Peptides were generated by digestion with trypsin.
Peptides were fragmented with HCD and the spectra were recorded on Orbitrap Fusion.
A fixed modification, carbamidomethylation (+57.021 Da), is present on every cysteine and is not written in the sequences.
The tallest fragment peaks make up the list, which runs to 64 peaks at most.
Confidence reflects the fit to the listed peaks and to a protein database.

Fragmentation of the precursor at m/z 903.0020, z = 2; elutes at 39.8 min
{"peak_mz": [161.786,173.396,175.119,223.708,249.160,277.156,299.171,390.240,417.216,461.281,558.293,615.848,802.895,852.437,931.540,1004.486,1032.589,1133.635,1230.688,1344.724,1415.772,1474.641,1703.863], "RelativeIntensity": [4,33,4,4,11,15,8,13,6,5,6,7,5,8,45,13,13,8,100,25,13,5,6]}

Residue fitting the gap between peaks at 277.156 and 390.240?
The interval measures 113.084 and matches leucine or isoleucine (L/I), residue mass 113.084.

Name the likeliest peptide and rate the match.
#1 LYLANPTTPVALTFQR - high

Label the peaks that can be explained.
  175.119 y1
  931.540 y8
  1032.589 y9
  1133.635 y10
  1230.688 y11
  615.848 y11++
  1344.724 y12
  1415.772 y13
  277.156 b2
  390.240 b3
  461.281 b4
  558.293 b5-NH3
  249.160 a2
  299.171 int LAN

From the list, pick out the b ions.
b2, b3 and b4.

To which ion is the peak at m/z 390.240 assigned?
The peak at m/z 390.240 is the ion b3, which here means the first 3 residues (LYL), charge 1+.

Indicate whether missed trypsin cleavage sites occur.
No missed cleavages.